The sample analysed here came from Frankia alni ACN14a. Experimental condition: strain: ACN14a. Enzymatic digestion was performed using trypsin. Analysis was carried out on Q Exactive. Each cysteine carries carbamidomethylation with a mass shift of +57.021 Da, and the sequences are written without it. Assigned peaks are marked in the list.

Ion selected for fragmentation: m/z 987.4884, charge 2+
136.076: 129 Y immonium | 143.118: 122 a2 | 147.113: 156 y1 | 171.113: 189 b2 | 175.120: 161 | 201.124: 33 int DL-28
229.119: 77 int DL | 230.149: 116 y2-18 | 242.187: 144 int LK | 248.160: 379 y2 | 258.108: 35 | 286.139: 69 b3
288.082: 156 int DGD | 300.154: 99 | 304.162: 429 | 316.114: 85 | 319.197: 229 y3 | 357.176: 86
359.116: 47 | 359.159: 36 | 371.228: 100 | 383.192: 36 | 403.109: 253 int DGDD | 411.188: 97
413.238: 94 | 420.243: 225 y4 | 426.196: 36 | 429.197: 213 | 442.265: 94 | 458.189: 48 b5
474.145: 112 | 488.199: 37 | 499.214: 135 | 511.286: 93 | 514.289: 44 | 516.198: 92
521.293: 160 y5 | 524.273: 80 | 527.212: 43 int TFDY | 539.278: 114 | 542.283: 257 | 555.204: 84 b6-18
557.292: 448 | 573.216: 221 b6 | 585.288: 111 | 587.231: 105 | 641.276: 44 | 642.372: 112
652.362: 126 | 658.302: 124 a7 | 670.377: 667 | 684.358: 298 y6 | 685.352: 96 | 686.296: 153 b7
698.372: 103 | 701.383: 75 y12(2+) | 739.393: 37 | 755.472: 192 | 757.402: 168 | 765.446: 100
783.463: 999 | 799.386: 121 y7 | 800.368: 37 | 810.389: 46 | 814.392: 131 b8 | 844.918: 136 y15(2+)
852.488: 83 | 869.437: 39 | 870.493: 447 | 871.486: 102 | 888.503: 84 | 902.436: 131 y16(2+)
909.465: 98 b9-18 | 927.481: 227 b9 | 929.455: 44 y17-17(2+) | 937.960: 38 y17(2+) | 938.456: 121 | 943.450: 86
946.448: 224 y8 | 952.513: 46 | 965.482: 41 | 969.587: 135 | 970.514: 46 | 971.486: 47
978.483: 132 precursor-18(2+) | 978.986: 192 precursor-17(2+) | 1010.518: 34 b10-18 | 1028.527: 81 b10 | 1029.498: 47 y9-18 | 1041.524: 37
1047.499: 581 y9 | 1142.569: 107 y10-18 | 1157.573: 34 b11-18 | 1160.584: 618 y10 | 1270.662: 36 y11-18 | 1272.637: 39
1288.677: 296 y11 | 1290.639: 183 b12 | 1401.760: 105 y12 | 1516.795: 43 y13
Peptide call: VADGDDLKLTFDYTTATK (99%)
Modified residues: none; Molecular formula: C87H136N20O32; Theoretical neutral mass: 1972.9630 Da; Intensity explained: 49%; Organism: Frankia alni; Stretches of unproven order: G4-D5